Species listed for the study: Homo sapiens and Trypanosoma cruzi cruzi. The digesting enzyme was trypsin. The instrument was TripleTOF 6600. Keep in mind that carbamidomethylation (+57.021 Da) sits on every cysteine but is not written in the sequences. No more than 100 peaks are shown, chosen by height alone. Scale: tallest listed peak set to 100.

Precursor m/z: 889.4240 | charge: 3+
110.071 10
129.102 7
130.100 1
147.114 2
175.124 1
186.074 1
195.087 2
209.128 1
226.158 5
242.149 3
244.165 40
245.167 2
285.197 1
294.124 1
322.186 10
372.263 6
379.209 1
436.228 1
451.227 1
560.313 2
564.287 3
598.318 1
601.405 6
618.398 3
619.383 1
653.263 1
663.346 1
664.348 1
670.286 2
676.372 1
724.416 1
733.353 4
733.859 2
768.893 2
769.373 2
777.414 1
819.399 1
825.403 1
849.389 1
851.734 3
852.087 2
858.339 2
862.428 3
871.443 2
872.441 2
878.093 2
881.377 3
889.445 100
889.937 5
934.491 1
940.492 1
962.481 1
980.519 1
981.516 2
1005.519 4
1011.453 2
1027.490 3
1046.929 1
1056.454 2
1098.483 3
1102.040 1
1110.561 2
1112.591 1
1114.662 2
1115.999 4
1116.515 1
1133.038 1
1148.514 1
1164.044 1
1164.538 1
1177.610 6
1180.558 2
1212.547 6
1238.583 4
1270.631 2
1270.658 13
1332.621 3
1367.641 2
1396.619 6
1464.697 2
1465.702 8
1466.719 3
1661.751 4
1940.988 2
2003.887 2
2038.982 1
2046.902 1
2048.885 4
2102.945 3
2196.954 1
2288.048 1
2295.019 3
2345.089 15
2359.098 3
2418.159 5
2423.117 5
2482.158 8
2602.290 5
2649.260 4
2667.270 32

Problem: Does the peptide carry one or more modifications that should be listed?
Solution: Yes, as follows: oxidation on M11.

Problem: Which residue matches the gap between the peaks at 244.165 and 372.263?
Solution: Delta = 128.098; match: lysine (K) (residue mass 128.095).

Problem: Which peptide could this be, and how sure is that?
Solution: LAHGGQVNLDM[+15.9949]EDHRDEDFVKPK
P(correct): 0.99
Also possible: -

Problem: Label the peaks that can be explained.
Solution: 147.11 -> y1, 244.17 -> y2, 372.26 -> y3, 618.40 -> y5, 1270.66 -> y10, 1661.75 -> y13, 2003.89 -> y16, 2102.95 -> y17, 2288.05 -> y19, 2345.09 -> y20, 2482.16 -> y21, 851.73 -> y22³⁺, 322.19 -> b3, 379.21 -> b4, 436.23 -> b5, 564.29 -> b6, 663.35 -> b7, 777.41 -> b8, 1005.52 -> b10, 1396.62 -> b13, 2048.89 -> b18, 1098.48 -> b19²⁺, 2295.02 -> b20, 2423.12 -> b21, 129.10 -> y1-H2O, 226.16 -> y2-H2O, 2038.98 -> y17-CH4SO, 1164.04 -> y20-H2O²⁺, 2418.16 -> y21-CH4SO, 1332.62 -> b13-CH4SO, 2359.10 -> b21-CH4SO, 195.09 -> internal-HG, 110.07 -> H immonium, 245.17 -> y2 isotope, 1164.54 -> y20-H2O²⁺ isotope
Probable second peptide in the scan: LGAAPEEESAYVAGEKR, charge 2, m/z 888.94; its peaks: 242.15 -> b3, 560.31 -> y5, 980.52 -> y9, 1367.64 -> y12, 1464.70 -> y13